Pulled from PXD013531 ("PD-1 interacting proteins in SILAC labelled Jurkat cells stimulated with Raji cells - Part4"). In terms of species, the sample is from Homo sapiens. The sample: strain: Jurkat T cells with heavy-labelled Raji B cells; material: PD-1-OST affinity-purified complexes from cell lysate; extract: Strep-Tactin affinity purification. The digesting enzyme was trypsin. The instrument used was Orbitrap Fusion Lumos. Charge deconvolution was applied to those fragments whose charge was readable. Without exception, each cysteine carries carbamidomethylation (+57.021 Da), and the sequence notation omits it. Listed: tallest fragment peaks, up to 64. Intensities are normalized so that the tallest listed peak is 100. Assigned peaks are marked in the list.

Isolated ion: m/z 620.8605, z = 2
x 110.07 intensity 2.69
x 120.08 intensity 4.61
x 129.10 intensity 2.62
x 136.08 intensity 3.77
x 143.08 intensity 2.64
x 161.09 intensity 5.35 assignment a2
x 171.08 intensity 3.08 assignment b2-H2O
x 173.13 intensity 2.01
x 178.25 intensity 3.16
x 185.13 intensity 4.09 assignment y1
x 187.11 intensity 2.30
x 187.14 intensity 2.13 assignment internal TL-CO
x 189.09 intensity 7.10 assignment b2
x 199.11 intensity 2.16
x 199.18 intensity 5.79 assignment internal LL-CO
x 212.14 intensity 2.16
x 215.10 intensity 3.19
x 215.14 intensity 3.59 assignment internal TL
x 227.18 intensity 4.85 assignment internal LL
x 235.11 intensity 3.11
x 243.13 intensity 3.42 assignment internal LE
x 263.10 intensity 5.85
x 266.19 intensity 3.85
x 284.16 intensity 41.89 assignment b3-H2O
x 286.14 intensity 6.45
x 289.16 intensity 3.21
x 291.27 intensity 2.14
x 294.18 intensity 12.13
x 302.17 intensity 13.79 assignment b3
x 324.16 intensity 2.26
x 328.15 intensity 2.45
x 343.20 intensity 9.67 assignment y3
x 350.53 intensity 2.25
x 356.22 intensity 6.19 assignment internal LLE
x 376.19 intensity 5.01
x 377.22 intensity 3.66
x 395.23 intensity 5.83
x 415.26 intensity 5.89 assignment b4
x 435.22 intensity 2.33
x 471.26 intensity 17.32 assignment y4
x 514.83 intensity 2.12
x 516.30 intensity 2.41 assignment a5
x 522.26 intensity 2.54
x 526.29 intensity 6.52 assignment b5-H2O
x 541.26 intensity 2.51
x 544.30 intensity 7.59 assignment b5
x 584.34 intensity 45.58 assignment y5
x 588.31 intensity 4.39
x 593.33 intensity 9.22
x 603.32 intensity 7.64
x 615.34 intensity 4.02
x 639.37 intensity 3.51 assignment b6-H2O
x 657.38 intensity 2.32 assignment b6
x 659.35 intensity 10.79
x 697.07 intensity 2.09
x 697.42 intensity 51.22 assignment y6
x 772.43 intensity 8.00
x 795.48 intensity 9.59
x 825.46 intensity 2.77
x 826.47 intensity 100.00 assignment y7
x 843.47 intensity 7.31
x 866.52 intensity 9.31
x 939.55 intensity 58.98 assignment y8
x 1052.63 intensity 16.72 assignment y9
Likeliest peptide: STLLEILQTGR(+10)
How sure: high, 99%
Mods: a heavy SILAC label on R11 | Elemental formula: C47[13C]6H95N11[15N]4O18 | Monoisotopic mass: 1239.7062 Da